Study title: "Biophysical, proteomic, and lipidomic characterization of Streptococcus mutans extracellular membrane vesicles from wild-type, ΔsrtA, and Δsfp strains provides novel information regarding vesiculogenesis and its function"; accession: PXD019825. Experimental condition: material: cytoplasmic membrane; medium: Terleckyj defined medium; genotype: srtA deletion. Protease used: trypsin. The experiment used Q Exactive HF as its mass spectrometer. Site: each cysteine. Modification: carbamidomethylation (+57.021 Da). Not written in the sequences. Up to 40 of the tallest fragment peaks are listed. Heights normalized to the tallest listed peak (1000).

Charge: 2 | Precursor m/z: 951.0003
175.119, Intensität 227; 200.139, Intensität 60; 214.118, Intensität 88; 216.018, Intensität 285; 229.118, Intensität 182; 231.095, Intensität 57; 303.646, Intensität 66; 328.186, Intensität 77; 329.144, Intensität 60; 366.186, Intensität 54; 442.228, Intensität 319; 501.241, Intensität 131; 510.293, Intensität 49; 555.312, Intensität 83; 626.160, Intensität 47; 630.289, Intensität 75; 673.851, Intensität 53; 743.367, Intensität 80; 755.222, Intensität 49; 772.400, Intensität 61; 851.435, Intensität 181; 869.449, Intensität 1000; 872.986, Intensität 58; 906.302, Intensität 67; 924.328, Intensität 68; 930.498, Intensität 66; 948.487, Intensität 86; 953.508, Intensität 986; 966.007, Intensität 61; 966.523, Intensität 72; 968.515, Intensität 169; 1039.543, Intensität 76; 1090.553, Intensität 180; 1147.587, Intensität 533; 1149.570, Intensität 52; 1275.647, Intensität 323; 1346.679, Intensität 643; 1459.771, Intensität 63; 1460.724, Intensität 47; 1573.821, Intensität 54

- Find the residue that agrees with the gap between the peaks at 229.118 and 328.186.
  For a gap of 99.068, the match is valine (V), with residue mass 99.068.

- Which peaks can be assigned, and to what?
  175.119 y1, 501.241 y3, 630.289 y4, 743.367 y5, 953.508 y7, 1147.587 y9, 1275.647 y10, 1346.679 y11, 673.851 y11++, 1459.771 y12, 1573.821 y13, 229.118 b2, 328.186 b3, 442.228 b4, 555.312 b5, 948.487 b9, 214.118 internal VN, 329.144 internal DVN

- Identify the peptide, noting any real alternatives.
  LDVNIAQGHPIIEYYR (confidence 0.99)